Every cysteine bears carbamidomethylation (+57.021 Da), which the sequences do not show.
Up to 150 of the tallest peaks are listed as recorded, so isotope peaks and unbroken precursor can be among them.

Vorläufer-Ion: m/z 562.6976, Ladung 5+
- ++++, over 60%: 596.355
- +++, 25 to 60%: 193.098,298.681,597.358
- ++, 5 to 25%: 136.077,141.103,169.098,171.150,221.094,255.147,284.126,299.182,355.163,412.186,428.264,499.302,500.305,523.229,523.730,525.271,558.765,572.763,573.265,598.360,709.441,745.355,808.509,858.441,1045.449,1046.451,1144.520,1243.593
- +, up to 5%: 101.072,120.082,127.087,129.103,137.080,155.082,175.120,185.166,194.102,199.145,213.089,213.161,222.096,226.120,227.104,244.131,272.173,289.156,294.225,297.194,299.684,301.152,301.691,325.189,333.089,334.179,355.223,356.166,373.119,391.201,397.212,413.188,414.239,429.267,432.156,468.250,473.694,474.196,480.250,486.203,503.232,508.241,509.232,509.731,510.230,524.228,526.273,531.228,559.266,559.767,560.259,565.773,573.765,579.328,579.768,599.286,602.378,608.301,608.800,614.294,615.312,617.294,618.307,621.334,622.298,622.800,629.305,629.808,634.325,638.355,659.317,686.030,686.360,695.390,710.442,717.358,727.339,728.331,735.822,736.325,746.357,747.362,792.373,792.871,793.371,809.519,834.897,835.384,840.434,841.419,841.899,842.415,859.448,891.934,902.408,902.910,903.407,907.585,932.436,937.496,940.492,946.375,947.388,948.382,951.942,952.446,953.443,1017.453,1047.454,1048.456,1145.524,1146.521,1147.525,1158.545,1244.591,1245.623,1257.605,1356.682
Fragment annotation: 175.120 [y1 +R], 272.173 [y2 +P], 428.264 [y4 +GV], 499.302 [y5 +A], 596.355 [y6 +P], 298.681 [y6²⁺], 709.441 [y7 +I], 355.223 [y7²⁺], 808.509 [y8 +V], 907.585 [y9 +V], 221.094 [b2 +GY], 334.179 [b3 +L], 391.201 [b4 +G], 617.294 [b6 +PE], 745.355 [b7 +Q], 858.441 [b8 +L], 902.408 [b16²⁺], 951.942 [b17²⁺ +V], 255.147 [y2-NH3], 579.328 [y6-NH3], 599.286 [b6-H2O], 727.339 [b7-H2O], 728.331 [b7-NH3], 840.434 [b8-H2O], 841.419 [b8-NH3], 193.098 [a2], 717.358 [a7], 127.087 [internal GP-CO], 141.103 [internal PA-CO], 155.082 [internal GP], 169.098 [internal PA], 171.150 [internal VV-CO], 185.166 [internal VI-CO], 199.145 [internal VV], 213.089 [internal PD], 213.161 [internal VI], 226.120 [internal PAG], 227.104 [internal PE], 284.126 [internal GPE], 325.189 [internal PAGV], 333.089 [internal GCD], 355.163 [internal PEQ], 373.119 [internal PDC], 397.212 [internal LGPE], 412.186 [internal GPEQ], 432.156 [internal GCDV], 468.250 [internal PEQL], 486.203 [internal LPDC], 101.072 [imm(Q)], 136.077 [imm(Y)], 137.080 [imm(Y) M+1], 194.102 [a2 M+1], 222.096 [b2 M+1], 299.182 [y6²⁺ M+1], 299.684 [y6²⁺ M+2], 356.166 [internal PEQ M+1], 413.188 [internal GPEQ M+1], 429.267 [y4 M+1], 500.305 [y5 M+1], 597.358 [y6 M+1], 598.360 [y6 M+2], 710.442 [y7 M+1], 746.357 [b7 M+1], 747.362 [b7 M+2], 809.519 [y8 M+1], 859.448 [b8 M+1], 902.910 [b16²⁺ M+1], 903.407 [b16²⁺ M+2], 952.446 [b17²⁺ M+1]
Possible sequences:
1. GYLGPEQLPDCLKGCDVVVIPAGVPR	0.99
Mass error: +7.6 ppm; Share of listed intensity explained: 68%; Backbone bonds with an ion: 15 of 25; From protein: Malate dehydrogenase, mitochondrial (MDH2, P40926); Position in protein: 79-104; Protein's organism: Homo sapiens; Stretches of unproven order: G1-Y2, P5-E6, P9-D16, G23-V24

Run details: Sample from Homo sapiens. Digest: trypsin. MS2 fragmentation method: HCD.